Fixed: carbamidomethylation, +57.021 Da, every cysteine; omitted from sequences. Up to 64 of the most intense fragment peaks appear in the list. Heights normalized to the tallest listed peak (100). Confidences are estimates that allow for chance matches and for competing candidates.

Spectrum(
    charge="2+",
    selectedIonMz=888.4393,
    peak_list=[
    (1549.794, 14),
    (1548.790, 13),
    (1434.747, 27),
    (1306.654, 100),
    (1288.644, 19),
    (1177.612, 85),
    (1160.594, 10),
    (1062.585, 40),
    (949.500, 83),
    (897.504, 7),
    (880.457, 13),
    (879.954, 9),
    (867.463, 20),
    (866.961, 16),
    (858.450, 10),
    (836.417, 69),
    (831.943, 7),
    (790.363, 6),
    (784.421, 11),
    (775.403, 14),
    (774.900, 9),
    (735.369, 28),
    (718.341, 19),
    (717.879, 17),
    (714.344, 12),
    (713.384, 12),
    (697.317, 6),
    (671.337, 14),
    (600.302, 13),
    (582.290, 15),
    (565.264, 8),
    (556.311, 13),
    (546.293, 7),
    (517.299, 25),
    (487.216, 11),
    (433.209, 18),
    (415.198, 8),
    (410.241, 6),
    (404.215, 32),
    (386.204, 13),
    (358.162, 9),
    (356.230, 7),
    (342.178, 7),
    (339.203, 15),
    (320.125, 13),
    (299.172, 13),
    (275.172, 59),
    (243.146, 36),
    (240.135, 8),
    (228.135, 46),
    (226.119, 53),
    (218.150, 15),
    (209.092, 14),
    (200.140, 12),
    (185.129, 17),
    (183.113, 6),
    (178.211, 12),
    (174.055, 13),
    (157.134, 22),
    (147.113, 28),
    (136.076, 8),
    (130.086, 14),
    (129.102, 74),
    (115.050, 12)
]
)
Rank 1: none found
Measured neutral mass: 1774.864 Da

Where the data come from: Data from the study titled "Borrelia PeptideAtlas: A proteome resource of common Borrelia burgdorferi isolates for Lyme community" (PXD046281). The sample was prepared from Borreliella burgdorferi. Sample details: run type: fraction series; strain: B31-5A4; extract: total proteome, high pH reversed-phase fractionation; fraction: fraction 5.